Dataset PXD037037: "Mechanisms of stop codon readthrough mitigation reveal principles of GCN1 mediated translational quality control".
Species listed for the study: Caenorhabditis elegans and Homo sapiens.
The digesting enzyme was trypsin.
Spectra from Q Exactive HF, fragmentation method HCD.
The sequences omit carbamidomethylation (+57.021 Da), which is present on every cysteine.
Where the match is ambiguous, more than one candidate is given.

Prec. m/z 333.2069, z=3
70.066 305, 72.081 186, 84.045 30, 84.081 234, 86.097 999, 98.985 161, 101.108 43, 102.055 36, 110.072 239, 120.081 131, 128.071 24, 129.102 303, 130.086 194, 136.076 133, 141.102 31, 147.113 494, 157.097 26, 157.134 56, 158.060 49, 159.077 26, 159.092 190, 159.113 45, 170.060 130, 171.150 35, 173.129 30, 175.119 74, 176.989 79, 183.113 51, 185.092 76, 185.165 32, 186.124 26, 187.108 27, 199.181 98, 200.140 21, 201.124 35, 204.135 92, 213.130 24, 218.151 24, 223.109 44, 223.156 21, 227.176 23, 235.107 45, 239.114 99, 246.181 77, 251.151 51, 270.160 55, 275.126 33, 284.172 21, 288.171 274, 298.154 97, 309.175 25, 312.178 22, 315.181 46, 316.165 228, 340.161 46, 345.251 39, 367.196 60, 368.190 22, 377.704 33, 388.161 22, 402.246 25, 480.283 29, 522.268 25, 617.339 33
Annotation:
ion	m/z
y1 +K	147.113
y2 +V	246.181
y3 +V	345.251
y3++	173.129
b2 +TH	239.114
b3 +T	340.161
y1-H2O	129.102
y1-NH3	130.086
b5-H2O	522.268
imm(V)	72.081
imm(K-NH3)	84.081
imm(L/I)	86.097
imm(K)	101.108
imm(H)	110.072
ID: THTLSLVVK (confidence 0.95)
Elemental formula: C45H80N12O13
Calculated mass: 996.5968 Da
Bond coverage: 5 of 8
Protein's organism: Caenorhabditis elegans
Measured neutral mass: 996.599 Da